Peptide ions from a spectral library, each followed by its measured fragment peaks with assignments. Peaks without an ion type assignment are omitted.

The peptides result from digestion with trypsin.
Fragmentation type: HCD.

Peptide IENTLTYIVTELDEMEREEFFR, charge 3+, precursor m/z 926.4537
198.088 42 int(NT-H2O)
215.140 244 a2
216.099 95 int(NT)
243.134 229 b2
244.093 39 int(EN)
245.077 55 int(DE)
265.120 33 int(TY)
357.178 85 b3
378.201 59 int(LTY)
430.232 48 a4
440.214 120 b4-H2O
458.225 57 b4
469.255 74 y3
636.789 113 y9 2+
637.292 128 y9 2+ 13C
727.331 71 y5
750.852 49 y11 2+
865.889 91 y13 2+
883.446 55 y6
915.433 302 y14 2+
971.963 161 y15 2+
972.462 325 y15 2+ 13C
1053.499 339 y16 2+
1095.512 47 y17-NH3 2+
1104.020 500 y17 2+
1104.523 999 y17 2+ 13C
1146.534 129 b19-NH3 2+
1160.577 256 y18 2+
1211.093 105 y19 2+
1259.595 71 y20-NH3 2+
1268.122 216 y20 2+
1272.573 71 y9
1332.627 81 y21 2+
1333.132 160 y21 2+ 13C
1713.732 56 y13-NH3
ID confidence: 0.99

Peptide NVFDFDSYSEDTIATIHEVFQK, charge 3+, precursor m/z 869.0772
186.124 999 a2
187.143 25 int(TI-CO)
189.087 15 int(SE-CO)
203.066 19 int(DS)
214.119 382 b2
215.140 22 int(TI)
217.081 35 int(SE)
223.108 39 int(SY-CO)
233.094 18 int(SY-H2O)
235.108 146 int(FD-CO)
251.103 38 int(SY)
257.161 37 y2-H2O
258.145 63 y2-NH3
263.103 257 int(FD)
275.172 40 y2
276.134 24 int(FQ)
350.135 62 int(FDS)
361.188 96 b3
362.172 29 int(VFD)
378.130 56 int(DFD)
410.174 28 int(FDF)
422.240 135 y3
433.154 31 int(SEDT)
459.190 25 b4-NH3
465.163 57 int(DFDS)
476.213 45 b4
481.239 29 int(TIHE)
521.313 102 y4
525.200 72 int(FDFD)
650.353 90 y5
701.375 32 y12 2+
765.887 27 y13 2+
787.413 259 y6
809.415 52 y14 2+
890.945 35 y15 2+
891.442 48 y15 2+ 13C
900.493 96 y7
934.458 108 y16 2+
991.969 74 y17 2+
1001.544 179 y8
1065.503 93 y18 2+
1072.578 325 y9
1123.008 58 y19 2+
1185.666 100 y10
1196.562 110 y20 2+
1286.714 97 y11
1401.734 106 y12
1402.744 107 y12 13C
1530.777 86 y13
1617.812 197 y14
ID confidence: 0.99

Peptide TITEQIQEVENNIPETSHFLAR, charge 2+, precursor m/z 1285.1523
187.144 107 a2
203.103 49 int(TE-CO)
215.140 89 b2
231.099 51 int(TE)
258.109 99 int(EQ)
316.187 63 b3
359.157 181 int(TEQ)
359.238 70 y3
427.215 62 b4-H2O
506.306 87 y4
555.279 94 b5-H2O
573.289 140 b5
643.367 74 y5
668.367 96 b6-H2O
686.372 96 b6
730.403 61 y6
831.449 126 y7
1039.529 60 y9-H2O
1057.543 999 y9
1170.626 110 y10
1276.636 100 precursor-NH3 2+
1381.698 87 y12-NH3
1398.709 79 y12
1527.748 288 y13
1626.825 155 y14
1627.830 215 y14 13C
1755.863 136 y15
1883.920 167 y16
ID confidence: 0.99

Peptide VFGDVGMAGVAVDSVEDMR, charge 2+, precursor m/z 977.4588
157.098 66 int(VG)
175.120 245 y1
189.069 64 int(GM)
219.149 333 a2
228.134 70 int(AGV)
247.145 320 b2
260.108 69 int(GMA)
272.124 139 int(GDV)
288.137 73 int(VGM)
299.172 67 int(AGVA)
304.168 61 b3
306.160 996 y2
320.125 477 int(FGD)
329.146 95 int(GDVG)
391.198 122 a4
419.194 381 b4
421.185 79 y3
518.262 78 b5
557.277 90 b6-H2O
575.286 80 b6
736.332 619 y6
834.372 86 b9
851.353 364 y7
950.426 244 y8
1021.461 834 y9
1120.521 176 y10
1177.554 999 y11
1248.589 755 y12
1379.638 241 y13
1436.657 789 y14
1437.658 798 y14 13C
1535.727 117 y15
1707.790 200 y17
ID confidence: 0.99

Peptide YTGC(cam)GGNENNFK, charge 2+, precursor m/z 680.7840
120.081 486 F immonium
129.103 279 y1-H2O
130.087 93 y1-NH3
133.043 179 C(cam) immonium
136.076 999 Y immonium
147.113 184 y1
159.076 41 int(TG)
190.065 66 int(GC(cam)-CO)
216.097 30 int(NE-CO)
218.060 113 int(GC(cam))
229.093 28 int(NN)
237.124 670 a2
244.093 36 int(NE)
247.108 159 b2-H2O
265.119 276 b2
294.181 96 y2
304.130 127 b3-H2O
319.106 40 int(TGC(cam))
322.142 29 b3
358.137 26 int(NEN)
391.198 27 y3-NH3
408.227 98 y3
505.241 29 y4-NH3
511.208 25 y9-H2O 2+
511.706 28 y9-NH3 2+
520.217 46 y9 2+
520.720 47 y9 2+ 13C
522.266 133 y4
651.306 63 y5
765.354 52 y6
822.377 131 y7
862.364 84 y8-NH3
879.395 524 y8
1022.413 42 y9-NH3
1039.438 143 y9
1079.425 69 y10-NH3
1096.446 470 y10
1180.472 33 y11-NH3
1197.481 68 y11
ID confidence: 0.99